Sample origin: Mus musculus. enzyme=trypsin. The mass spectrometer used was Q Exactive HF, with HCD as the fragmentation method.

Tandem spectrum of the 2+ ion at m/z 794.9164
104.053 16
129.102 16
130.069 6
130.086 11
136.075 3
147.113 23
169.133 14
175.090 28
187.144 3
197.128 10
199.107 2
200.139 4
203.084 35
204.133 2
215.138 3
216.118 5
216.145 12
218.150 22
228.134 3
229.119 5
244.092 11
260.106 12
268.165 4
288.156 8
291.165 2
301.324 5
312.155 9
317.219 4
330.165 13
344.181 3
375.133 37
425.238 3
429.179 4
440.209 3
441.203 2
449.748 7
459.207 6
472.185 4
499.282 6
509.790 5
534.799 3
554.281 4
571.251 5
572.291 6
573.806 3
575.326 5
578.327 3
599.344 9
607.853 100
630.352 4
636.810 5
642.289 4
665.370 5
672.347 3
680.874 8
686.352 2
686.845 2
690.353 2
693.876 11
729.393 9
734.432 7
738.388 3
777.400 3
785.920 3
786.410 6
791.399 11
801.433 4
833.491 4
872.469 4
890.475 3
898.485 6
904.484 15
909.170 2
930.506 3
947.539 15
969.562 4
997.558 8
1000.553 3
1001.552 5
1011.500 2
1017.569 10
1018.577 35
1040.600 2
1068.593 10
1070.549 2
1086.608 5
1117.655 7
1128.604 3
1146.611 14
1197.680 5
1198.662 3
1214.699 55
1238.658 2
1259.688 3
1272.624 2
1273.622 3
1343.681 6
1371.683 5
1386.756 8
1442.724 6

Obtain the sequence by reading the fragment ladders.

The neutral mass is 1587.818 Da for the 2+ precursor at m/z 794.9164.

y series from the C-terminal end, starting value H2O + H+ (19.018):
y1 147.113: +128.095 = K
y2 218.150: +71.037 = A
y3 317.219: +99.069 = V
y5 578.327: +261.108 = perhaps F + N (order unknown)
y6 734.432: +156.105 = R
y7 833.491: +99.059 = V
y8 947.539: +114.048 = N
y9 1018.577: +71.038 = A
y10 1117.655: +99.078 = V
y11 1214.699: +97.044 = P
y13 1386.756: +172.057 = perhaps D + G (order unknown)
The gap from the last y ion to the whole peptide (MH+) is 202.07, which corresponds to perhaps A + M, or C + V, or D + S (order unknown)

The b ions, taken from the N-terminus, build up from a proton (1.007):
b2 203.084: +202.077 = perhaps A + M, or C + V, or D + S, or T + T (order unknown)
b3 260.106: +57.022 = G
b4 375.133: +115.027 = D
b5 472.185: +97.052 = P
b6 571.251: +99.066 = V
b7 642.289: +71.038 = A
b ion 1011.500: +369.211 = residues left unassigned
b ion 1272.624: +261.124 = perhaps F + N (order unknown)
b ion 1371.683: +99.059 = V
b ion 1442.724: +71.041 = A
Delta mass, final b ion to full peptide (MH+ minus water): 128.09 = K

So far the sequence reads [202.077 Da]GDPVANVR[261.124 Da]VAK, with masses in place of the unread parts.

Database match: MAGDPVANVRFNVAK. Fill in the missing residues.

MA accounts for the 202.077 gap (calc. 202.078).
FN accounts for the 261.124 gap (calc. 261.111).
The whole peptide comes to 1587.819 Da, against 1587.818 measured.

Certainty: 0.99
Peak annotations:
607.853 y11++
1214.699 y11
375.133 b4
1018.577 y9
203.084 b2
175.090 a2
147.113 y1
218.150 y2
129.102 y1-H2O
104.053 M immonium
947.539 y8
169.133 internal PV-CO
260.106 b3
130.086 y1-NH3
693.876 y13++
244.092 internal AGD
197.128 internal PV
312.155 internal DPV
729.393 y14++
599.344 y11-NH3++
1386.756 y13
734.432 y6
1117.655 y10
1343.681 a13
1442.724 b14
786.410 p-NH3++
1197.680 y11-NH3
1001.552 y9-NH3
665.370 y12++
571.251 b6
636.810 b12++
509.790 y9++
1371.683 b13
833.491 y7
200.139 y2-H2O
317.219 y3
472.185 b5
642.289 b7
268.165 internal PVA
785.920 p-H2O++
578.327 y5
1273.622 b12 M+1
930.506 y8-NH3
1272.624 b12
686.352 b13++
1011.500 b10